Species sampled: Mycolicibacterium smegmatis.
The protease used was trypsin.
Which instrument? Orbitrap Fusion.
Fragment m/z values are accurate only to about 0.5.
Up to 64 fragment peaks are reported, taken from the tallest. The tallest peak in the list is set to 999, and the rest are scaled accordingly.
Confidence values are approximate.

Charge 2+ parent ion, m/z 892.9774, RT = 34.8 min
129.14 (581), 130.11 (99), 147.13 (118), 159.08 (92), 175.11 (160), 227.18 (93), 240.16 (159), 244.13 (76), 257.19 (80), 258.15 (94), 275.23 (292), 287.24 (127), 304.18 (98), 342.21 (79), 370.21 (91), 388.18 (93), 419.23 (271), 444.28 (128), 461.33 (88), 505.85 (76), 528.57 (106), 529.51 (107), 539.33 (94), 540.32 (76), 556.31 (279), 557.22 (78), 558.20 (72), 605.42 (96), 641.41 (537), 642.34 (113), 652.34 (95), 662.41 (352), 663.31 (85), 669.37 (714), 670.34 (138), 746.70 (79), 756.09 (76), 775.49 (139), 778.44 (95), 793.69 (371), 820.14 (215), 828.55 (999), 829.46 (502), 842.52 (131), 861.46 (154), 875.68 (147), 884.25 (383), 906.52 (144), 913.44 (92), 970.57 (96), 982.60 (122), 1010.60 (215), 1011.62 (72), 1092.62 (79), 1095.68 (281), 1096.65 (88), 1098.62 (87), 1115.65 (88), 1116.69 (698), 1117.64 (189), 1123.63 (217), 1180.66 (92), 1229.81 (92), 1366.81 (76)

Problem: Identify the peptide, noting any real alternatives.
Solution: FRDHIPLMIGGSGEKK
ID confidence: 99%

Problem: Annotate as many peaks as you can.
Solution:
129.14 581 y1-H2O
130.11 99 unassigned
147.13 118 y1
159.08 92 unassigned
175.11 160 unassigned
227.18 93 unassigned
240.16 159 unassigned
244.13 76 unassigned
257.19 80 y2-H2O
258.15 94 y2-NH3
275.23 292 y2
287.24 127 b2-NH3
304.18 98 b2
342.21 79 unassigned
370.21 91 unassigned
388.18 93 y8(2+)
419.23 271 b3
444.28 128 y4-NH3
461.33 88 y4
505.85 76 b8(2+)
528.57 106 unassigned
529.51 107 unassigned
539.33 94 b4-NH3
540.32 76 unassigned
556.31 279 b4
557.22 78 b4 M+1
558.20 72 unassigned
605.42 96 y6
641.41 537 a5
642.34 113 unassigned
652.34 95 b5-NH3
662.41 352 y7
663.31 85 y7 M+1
669.37 714 b5
670.34 138 b5 M+1
746.70 79 unassigned
756.09 76 b14(2+)
775.49 139 y8
778.44 95 unassigned
793.69 371 unassigned
820.14 215 unassigned
828.55 999 unassigned
829.46 502 unassigned
842.52 131 unassigned
861.46 154 b7-H2O
875.68 147 unassigned
884.25 383 prec-H2O(2+)
906.52 144 y9
913.44 92 unassigned
970.57 96 unassigned
982.60 122 a8
1010.60 215 b8
1011.62 72 b8 M+1
1092.62 79 unassigned
1095.68 281 a9
1096.65 88 unassigned
1098.62 87 y11-H2O
1115.65 88 unassigned
1116.69 698 y11
1117.64 189 y11 M+1
1123.63 217 b9
1180.66 92 b10
1229.81 92 y12
1366.81 76 y13

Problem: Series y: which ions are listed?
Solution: y1, y2, y4, y6, y7, y8, y9, y11, y12 and y13.